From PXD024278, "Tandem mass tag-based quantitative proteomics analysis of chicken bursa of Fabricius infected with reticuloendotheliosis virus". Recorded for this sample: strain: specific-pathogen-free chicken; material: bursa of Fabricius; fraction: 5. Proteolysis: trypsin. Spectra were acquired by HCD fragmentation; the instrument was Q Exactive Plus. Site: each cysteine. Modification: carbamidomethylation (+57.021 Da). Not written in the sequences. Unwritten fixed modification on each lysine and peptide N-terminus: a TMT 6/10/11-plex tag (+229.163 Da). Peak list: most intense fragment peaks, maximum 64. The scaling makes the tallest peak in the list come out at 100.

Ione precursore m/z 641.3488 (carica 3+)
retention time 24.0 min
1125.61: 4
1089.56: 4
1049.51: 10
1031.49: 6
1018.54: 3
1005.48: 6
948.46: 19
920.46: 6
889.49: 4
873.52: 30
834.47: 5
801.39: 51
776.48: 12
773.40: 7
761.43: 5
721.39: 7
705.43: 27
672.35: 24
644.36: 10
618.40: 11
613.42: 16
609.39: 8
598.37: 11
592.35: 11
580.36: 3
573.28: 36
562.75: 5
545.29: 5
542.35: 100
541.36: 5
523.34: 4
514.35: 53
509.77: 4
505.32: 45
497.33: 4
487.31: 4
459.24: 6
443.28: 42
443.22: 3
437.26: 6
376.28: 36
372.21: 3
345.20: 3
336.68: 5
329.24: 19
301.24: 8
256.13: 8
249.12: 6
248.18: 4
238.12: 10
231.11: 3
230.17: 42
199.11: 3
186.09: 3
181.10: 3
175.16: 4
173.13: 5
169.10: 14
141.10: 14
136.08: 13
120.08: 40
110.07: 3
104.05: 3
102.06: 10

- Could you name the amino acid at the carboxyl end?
  Lysine (K)

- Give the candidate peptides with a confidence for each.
  DNNVEFTPASIEK [99%]

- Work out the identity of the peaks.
  801.39 -> b(5), 505.32 -> y(2), 230.17 -> tag ion, 120.08 -> imm(F), 376.28 -> y(1), 573.28 -> b(3), 873.52 -> y(6), 705.43 -> y(4), 672.35 -> b(4), 948.46 -> b(6), 141.10 -> int. PA-CO, 169.10 -> int. PA, 776.48 -> y(5), 618.40 -> y(3), 238.12 -> int. PAS-H2O, 644.36 -> a(4), 1049.51 -> b(7), 102.06 -> imm(E), 256.13 -> int. PAS, 773.40 -> a(5), 459.24 -> b(2), 249.12 -> int. FT, 437.26 -> y(6)^2, 920.46 -> a(6), 545.29 -> a(3), 487.31 -> y(2)-H2O, 231.11 -> int. FT-H2O, 199.11 -> int. TP, 345.20 -> b(1), 181.10 -> int. TP-H2O